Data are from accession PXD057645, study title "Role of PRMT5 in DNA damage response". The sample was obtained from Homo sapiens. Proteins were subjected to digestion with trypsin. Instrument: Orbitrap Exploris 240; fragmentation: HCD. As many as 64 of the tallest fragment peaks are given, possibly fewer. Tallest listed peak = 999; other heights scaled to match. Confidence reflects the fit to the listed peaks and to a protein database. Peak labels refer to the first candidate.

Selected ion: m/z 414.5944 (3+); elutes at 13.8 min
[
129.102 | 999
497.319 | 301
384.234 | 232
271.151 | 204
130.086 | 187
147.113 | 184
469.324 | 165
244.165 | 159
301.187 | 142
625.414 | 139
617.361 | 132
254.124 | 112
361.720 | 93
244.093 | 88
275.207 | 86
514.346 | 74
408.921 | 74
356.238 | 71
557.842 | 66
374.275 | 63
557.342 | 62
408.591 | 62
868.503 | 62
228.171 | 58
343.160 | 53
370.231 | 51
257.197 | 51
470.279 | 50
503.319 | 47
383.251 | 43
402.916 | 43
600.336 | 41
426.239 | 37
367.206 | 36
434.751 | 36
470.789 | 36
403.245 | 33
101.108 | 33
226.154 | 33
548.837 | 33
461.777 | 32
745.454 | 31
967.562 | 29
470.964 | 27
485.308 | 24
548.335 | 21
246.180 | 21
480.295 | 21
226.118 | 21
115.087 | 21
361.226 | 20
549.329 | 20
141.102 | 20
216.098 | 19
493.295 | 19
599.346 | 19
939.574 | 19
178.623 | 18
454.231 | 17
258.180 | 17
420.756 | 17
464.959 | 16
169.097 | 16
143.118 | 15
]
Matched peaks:
* 147.113 = y1 +K
* 275.207 = y2 +K
* 374.275 = y3 +V
* 503.319 = y4 +E
* 617.361 = y5 +N
* 745.454 = y6 +K
* 271.151 = b2 +NR
* 384.234 = b3 +I
* 497.319 = b4 +I
* 625.414 = b5 +K
* 370.231 = b6(2+) +N
* 868.503 = b7 +E
* 434.751 = b7(2+)
* 967.562 = b8 +V
* 548.335 = b9(2+) +K
* 129.102 = y1-18
* 130.086 = y1-17
* 257.197 = y2-18
* 258.180 = y2-17
* 485.308 = y4-18
* 599.346 = y5-18
* 600.336 = y5-17
* 254.124 = b2-17
* 367.206 = b3-17
* 480.295 = b4-17
* 361.226 = b6-18(2+)
* 361.720 = b6-17(2+)
* 426.239 = b7-17(2+)
* 356.238 = a3
* 469.324 = a4
* 939.574 = a8
* 408.591 = prec-18(3+)
* 408.921 = prec-17(3+)
* 216.098 = internal NE-28
* 228.171 = internal VK
* 244.093 = internal NE
* 343.160 = internal NEV
* 101.108 = immonium K
Interpretation: NRIIKNEVKK (99%)
Mods: none; Elemental formula: C54H100N18O15; Theoretical neutral mass: 1240.7616 Da; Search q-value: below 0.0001; Protein: Large ribosomal subunit protein eL14 (RPL14, P50914); Protein positions: 120-129